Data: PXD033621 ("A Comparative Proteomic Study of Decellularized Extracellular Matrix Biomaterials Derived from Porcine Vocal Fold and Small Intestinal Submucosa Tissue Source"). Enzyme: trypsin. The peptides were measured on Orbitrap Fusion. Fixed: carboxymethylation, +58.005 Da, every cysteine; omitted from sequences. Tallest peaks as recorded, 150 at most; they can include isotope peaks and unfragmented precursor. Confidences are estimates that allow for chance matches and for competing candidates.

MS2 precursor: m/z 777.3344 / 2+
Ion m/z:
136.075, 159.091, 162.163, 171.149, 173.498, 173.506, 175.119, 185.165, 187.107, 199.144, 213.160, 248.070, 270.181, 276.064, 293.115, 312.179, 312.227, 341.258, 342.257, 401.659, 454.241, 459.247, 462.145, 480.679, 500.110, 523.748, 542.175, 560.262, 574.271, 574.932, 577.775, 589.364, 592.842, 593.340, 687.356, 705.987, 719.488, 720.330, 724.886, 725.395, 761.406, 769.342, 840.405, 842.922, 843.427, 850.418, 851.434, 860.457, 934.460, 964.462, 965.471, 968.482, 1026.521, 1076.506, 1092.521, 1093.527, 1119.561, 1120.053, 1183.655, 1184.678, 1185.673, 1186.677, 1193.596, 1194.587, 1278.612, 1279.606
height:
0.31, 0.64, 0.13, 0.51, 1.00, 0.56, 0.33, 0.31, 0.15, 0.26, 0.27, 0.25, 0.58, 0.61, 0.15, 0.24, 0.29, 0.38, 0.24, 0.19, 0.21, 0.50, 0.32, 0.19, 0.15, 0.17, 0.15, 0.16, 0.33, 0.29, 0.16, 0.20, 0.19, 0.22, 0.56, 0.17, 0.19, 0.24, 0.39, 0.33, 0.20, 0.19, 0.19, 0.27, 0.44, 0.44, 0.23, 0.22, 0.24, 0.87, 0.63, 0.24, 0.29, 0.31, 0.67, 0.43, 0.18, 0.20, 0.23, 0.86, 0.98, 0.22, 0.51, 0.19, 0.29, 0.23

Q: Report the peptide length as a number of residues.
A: 11 amino acid residues.

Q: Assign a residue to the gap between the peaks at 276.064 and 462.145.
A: Subtraction gives 186.081, which matches the residue mass of tryptophan (W) (186.079).

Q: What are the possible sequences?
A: NCWQNYLDFHR
Probability: 0.99

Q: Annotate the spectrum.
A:
175.119 y1
312.179 y2
459.247 y3
574.271 y4
687.356 y5
850.418 y6
964.462 y7
1092.521 y8
1278.612 y9
276.064 b2
462.145 b3
248.070 a2
136.075 imm. Y
159.091 imm. W
965.471 y7 M+1
1093.527 y8 M+1
1279.606 y9 M+1